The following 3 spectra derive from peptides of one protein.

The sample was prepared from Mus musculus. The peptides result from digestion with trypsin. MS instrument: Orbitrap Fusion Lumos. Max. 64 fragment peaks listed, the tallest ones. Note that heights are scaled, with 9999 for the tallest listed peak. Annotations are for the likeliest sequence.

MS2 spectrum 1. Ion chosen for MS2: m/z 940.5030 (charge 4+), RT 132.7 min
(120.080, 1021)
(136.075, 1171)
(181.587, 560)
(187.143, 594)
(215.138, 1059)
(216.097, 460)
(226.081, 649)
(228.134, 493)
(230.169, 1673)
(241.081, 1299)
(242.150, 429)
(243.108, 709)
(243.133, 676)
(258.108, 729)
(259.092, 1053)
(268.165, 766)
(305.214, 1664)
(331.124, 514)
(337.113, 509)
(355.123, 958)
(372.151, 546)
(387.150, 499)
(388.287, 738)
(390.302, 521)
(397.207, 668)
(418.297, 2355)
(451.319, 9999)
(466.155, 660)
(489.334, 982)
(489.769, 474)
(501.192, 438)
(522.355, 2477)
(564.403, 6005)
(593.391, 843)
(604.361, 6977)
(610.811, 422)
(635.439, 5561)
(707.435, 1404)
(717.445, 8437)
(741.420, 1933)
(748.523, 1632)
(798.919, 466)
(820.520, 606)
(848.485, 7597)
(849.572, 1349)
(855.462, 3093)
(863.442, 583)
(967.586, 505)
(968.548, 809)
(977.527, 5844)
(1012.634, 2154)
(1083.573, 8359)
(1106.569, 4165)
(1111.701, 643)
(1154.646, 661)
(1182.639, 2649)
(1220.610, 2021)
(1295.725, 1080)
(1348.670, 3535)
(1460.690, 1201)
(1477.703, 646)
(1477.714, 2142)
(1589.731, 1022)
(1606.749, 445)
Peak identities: 451.319 [y1 +K(tmtpro)], 564.403 [y2 +L], 635.439 [y3 +A], 748.523 [y4 +L], 849.572 [y5 +T], 1012.634 [y6 +Y], 1111.701 [y7 +V], 418.297 [b1 +(tmtpro)-L], 489.334 [b2 +A], 604.361 [b3 +D], 717.445 [b4 +L], 848.485 [b5 +M], 977.527 [b6 +E], 1106.569 [b7 +E], 1220.610 [b8 +N], 1348.670 [b9 +Q], 1477.714 [b10 +E], 1606.749 [b11 +E], 1460.690 [b10-17], 1589.731 [b11-17], 390.302 [a1], 187.143 [internal-TI-28], 215.138 [internal-TI], 216.097 [internal-SGA], 228.134 [internal-GAV], 241.081 [internal-EE-18], 243.108 [internal-NQ], 243.133 [internal-EL], 258.108 [internal-QE], 259.092 [internal-EE], 331.124 [internal-DSGA], 372.151 [internal-ENQ], 387.150 [internal-QEE], 501.192 [internal-EENQ], 136.075 [imm Y], 305.214 [whole tag]
Matches: {"(tmtpro)-LADLMEENQEELATIEALDSGAVYTLALK(tmtpro)": "99%"}
Another precursor seems to contribute: (tmtpro)-LGEHNIDVLEGNEQFINAAK(tmtpro), charge 3, m/z 940.51; its peaks: 522.355 [y2], 593.391 [y3], 707.435 [y4], 741.420 [b4], 820.520 [y5], 855.462 [b5], 967.586 [y6], 968.548 [b6], 1083.573 [b7], 1182.639 [b8], 1295.725 [b9]

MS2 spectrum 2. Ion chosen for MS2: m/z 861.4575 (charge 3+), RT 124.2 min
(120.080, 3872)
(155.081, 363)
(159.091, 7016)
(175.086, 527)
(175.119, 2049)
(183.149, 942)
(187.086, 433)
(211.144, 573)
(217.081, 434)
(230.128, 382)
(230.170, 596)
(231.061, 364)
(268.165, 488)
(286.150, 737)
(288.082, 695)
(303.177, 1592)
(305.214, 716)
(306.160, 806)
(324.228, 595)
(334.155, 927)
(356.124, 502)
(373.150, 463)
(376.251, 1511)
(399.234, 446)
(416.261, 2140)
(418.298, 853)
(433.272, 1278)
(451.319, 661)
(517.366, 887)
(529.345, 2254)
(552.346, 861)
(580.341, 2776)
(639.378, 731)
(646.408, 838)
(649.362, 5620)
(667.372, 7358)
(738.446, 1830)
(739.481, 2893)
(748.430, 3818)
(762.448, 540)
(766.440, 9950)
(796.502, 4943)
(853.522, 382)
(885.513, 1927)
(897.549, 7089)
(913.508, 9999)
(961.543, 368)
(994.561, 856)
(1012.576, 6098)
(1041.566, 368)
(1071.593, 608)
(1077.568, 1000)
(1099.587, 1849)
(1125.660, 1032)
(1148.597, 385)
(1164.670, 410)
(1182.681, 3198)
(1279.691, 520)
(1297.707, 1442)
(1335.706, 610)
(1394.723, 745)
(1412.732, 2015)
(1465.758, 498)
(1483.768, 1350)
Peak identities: 175.119 [y1 +R], 303.177 [y2 +Q], 416.261 [y3 +L], 529.345 [y4 +L], 739.481 [y6 +PI], 796.502 [y7 +G], 897.549 [y8 +T], 1012.576 [y9 +D], 1125.660 [y10 +L], 1182.681 [y11 +G], 1297.707 [y12 +D], 649.362 [y12^2+], 1412.732 [y13 +D], 1483.768 [y14 +A], 376.251 [b1 +(tmtpro)-A], 433.272 [b2 +G], 580.341 [b3 +F], 667.372 [b4 +S], 766.440 [b5 +V], 913.508 [b6 +F], 1099.587 [b7 +W], 286.150 [y2-17], 399.234 [y3-17], 994.561 [y9-18], 1164.670 [y11-18], 1279.691 [y12-18], 1394.723 [y13-18], 1465.758 [y14-18], 748.430 [b5-18], 552.346 [a3], 639.378 [a4], 738.446 [a5], 885.513 [a6], 1071.593 [a7], 155.081 [internal-GP], 183.149 [internal-PI-28], 211.144 [internal-PI], 217.081 [internal-DT], 231.061 [internal-DD], 268.165 [internal-GPI], 288.082 [internal-DDG], 306.160 [internal-FW-28], 324.228 [internal-PIL], 334.155 [internal-FW], 373.150 [internal-WAD], 120.080 [imm F], 159.091 [imm W], 305.214 [whole tag]
Matches: {"(tmtpro)-AGFSVFWADDGLDTGPILLQR": "99%"}

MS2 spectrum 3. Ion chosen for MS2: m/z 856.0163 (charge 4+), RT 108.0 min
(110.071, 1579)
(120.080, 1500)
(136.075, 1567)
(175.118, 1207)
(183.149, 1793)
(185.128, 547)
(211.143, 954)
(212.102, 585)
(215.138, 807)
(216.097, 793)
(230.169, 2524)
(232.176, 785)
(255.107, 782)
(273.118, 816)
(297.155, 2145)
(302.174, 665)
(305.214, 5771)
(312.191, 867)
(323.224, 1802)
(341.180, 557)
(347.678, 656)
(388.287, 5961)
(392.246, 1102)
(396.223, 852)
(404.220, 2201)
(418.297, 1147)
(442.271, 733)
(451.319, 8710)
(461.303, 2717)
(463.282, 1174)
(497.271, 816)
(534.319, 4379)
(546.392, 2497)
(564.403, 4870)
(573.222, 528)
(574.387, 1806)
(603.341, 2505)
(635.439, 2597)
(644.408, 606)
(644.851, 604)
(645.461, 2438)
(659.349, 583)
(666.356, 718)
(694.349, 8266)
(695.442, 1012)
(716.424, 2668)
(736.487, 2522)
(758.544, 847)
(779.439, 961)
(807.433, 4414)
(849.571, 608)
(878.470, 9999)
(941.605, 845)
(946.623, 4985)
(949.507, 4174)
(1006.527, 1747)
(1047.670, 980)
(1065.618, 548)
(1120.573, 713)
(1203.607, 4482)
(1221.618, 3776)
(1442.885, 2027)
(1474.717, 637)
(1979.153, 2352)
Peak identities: 451.319 [y1 +K(tmtpro)], 564.403 [y2 +L], 635.439 [y3 +A], 736.487 [y4 +T], 849.571 [y5 +L], 946.623 [y6 +P], 1047.670 [y7 +T], 1442.885 [y11], 392.246 [b1 +(tmtpro)-S], 463.282 [b2 +A], 534.319 [b3 +A], 694.349 [b4 +C(cam)], 807.433 [b5 +L], 878.470 [b6 +A], 949.507 [b7 +A], 1006.527 [b8 +G], 1120.573 [b9 +N], 1221.618 [b10 +T], 1979.153 [b14], 546.392 [y2-18], 1203.607 [b10-18], 1065.618 [b16-17^2+], 666.356 [a4], 779.439 [a5], 183.149 [internal-PL-28], 185.128 [internal-LA], 211.143 [internal-PL], 215.138 [internal-TL], 216.097 [internal-NT], 255.107 [internal-GNT-18], 273.118 [internal-GNT], 297.155 [internal-PAQ], 312.191 [internal-TPL], 396.223 [internal-PAQV], 497.271 [internal-PAQVT], 645.461 [internal-VLK(tmtpro)], 758.544 [internal-LVLK(tmtpro)], 305.214 [whole tag]
Matches: {"(tmtpro)-SAAC(cam)LAAGNTLVLK(tmtpro)PAQVTPLTALK(tmtpro)": "99%"}

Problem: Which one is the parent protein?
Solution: Mitochondrial 10-formyltetrahydrofolate dehydrogenase (Aldh1l2, Q8K009).

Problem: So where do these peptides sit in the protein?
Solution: AGFSVFWADDGLDTGPILLQR (152-172), LADLMEENQEELATIEALDSGAVYTLALK (513-541), SAACLAAGNTLVLKPAQVTPLTALK (605-629).

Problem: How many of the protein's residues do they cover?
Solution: Coverage = 75/923 residues = 8%.